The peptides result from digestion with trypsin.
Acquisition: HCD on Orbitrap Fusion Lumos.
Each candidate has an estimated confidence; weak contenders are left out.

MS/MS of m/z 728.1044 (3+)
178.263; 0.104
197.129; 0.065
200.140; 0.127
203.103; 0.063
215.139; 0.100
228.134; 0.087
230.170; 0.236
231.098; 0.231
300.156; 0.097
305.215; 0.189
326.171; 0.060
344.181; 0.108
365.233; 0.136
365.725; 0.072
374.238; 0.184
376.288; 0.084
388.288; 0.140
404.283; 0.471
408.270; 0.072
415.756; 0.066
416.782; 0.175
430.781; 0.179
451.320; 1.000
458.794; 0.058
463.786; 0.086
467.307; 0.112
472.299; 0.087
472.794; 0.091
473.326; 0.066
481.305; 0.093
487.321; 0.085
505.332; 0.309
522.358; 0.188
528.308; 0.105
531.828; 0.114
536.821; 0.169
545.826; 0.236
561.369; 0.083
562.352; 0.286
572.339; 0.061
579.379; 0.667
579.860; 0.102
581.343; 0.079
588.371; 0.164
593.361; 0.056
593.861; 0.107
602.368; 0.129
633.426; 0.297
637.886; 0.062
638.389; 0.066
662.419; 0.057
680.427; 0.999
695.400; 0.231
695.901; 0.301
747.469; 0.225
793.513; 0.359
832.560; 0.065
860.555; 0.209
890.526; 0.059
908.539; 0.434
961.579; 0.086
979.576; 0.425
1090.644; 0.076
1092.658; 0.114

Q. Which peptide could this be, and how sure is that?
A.
- VTK(+304.21)NITEIADLTQK(+304.21), 99%

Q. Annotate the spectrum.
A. y1 at 451.32, y2 at 579.38, y3 at 680.43, y4 at 793.51, y5 at 908.54, y6 at 979.58, y7 at 1092.66, b3 at 633.43, b4 at 747.47, b4^2 at 374.24, b5 at 860.56, b5^2 at 430.78, b6^2 at 481.31, b7 at 1090.64, b7^2 at 545.83, b8^2 at 602.37, b9^2 at 637.89, b10^2 at 695.40, y2-H2O at 561.37, y2-NH3 at 562.35, y3-H2O at 662.42, y5-H2O at 890.53, b4-H2O^2 at 365.23, b4-NH3^2 at 365.73, b6-H2O^2 at 472.30, b6-NH3^2 at 472.79, b7-H2O^2 at 536.82, b8-H2O^2 at 593.36, a5 at 832.56, internal IT-H2O at 197.13, internal NI-CO at 200.14, internal TE-CO at 203.10, internal IT at 215.14, internal NI at 228.13, internal TE at 231.10, internal IAD at 300.16, internal ITE-H2O at 326.17, internal ITE at 344.18, intact tag at 305.22, b9^2 iso1 at 638.39, b10^2 iso1 at 695.90

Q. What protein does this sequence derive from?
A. Troponin I, cardiac muscle (Tnni3, P48787), residues 119 to 132.

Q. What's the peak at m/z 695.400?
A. The peak at m/z 695.400 is the ion b10^2, which here means the first 10 residues (VTKNITEIAD), charge 2+.

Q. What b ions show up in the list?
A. b3, b4, b5, b6, b7, b8, b9 and b10.

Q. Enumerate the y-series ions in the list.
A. y1, y2, y3, y4, y5, y6 and y7.